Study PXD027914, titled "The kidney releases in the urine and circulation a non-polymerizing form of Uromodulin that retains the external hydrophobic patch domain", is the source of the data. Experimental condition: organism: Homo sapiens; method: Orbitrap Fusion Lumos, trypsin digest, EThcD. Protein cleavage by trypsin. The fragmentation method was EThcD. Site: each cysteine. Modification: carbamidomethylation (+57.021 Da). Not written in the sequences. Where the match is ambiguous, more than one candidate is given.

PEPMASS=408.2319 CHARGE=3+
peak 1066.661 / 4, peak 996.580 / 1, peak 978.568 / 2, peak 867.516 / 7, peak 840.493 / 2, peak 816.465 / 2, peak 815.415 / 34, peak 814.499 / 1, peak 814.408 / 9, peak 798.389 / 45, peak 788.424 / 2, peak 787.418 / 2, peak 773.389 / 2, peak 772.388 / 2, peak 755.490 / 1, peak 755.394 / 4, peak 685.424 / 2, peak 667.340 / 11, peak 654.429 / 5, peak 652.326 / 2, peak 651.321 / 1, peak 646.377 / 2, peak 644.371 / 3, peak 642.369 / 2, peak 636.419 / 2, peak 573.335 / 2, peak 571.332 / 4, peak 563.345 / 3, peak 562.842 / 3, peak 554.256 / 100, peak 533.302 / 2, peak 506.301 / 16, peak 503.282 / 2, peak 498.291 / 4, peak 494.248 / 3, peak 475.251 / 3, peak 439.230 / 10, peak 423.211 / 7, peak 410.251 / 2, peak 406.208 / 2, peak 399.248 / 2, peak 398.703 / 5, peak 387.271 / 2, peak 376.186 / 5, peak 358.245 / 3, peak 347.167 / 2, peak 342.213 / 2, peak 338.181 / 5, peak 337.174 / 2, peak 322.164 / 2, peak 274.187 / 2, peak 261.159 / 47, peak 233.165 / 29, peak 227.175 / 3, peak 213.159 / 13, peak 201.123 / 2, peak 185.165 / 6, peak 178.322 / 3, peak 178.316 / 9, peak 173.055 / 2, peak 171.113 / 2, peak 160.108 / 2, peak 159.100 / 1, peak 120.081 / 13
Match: AAHILIEVNDK - 90%
Calculated mass: 1221.6717 Da | Error: +1.7 ppm | Share of listed intensity explained: 4% | Bond coverage: 6 of 10 | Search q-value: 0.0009 | Neutral mass: 1221.674 Da
Marked peaks:
peak 1066.661 / 4 (?), peak 996.580 / 1 (?), peak 978.568 / 2 (c9), peak 867.516 / 7 (?), peak 840.493 / 2 (?), peak 816.465 / 2 (?), peak 815.415 / 34 (?), peak 814.499 / 1 (?), peak 814.408 / 9 (?), peak 798.389 / 45 (?), peak 788.424 / 2 (?), peak 787.418 / 2 (?), peak 773.389 / 2 (?), peak 772.388 / 2 (?), peak 755.490 / 1 (?), peak 755.394 / 4 (?), peak 685.424 / 2 (?), peak 667.340 / 11 (?), peak 654.429 / 5 (?), peak 652.326 / 2 (?), peak 651.321 / 1 (?), peak 646.377 / 2 (?), peak 644.371 / 3 (?), peak 642.369 / 2 (?), peak 636.419 / 2 (c6), peak 573.335 / 2 (?), peak 571.332 / 4 (?), peak 563.345 / 3 (?), peak 562.842 / 3 (?), peak 554.256 / 100 (?), peak 533.302 / 2 (?), peak 506.301 / 16 (?), peak 503.282 / 2 (?), peak 498.291 / 4 (?), peak 494.248 / 3 (?), peak 475.251 / 3 (y4), peak 439.230 / 10 (?), peak 423.211 / 7 (?), peak 410.251 / 2 (c4), peak 406.208 / 2 (?), peak 399.248 / 2 (?), peak 398.703 / 5 (?), peak 387.271 / 2 (?), peak 376.186 / 5 (y3), peak 358.245 / 3 (?), peak 347.167 / 2 (?), peak 342.213 / 2 (?), peak 338.181 / 5 (?), peak 337.174 / 2 (?), peak 322.164 / 2 (?), peak 274.187 / 2 (?), peak 261.159 / 47 (?), peak 233.165 / 29 (?), peak 227.175 / 3 (?), peak 213.159 / 13 (?), peak 201.123 / 2 (?), peak 185.165 / 6 (?), peak 178.322 / 3 (?), peak 178.316 / 9 (?), peak 173.055 / 2 (?), peak 171.113 / 2 (?), peak 160.108 / 2 (c2), peak 159.100 / 1 (c2-H), peak 120.081 / 13 (?)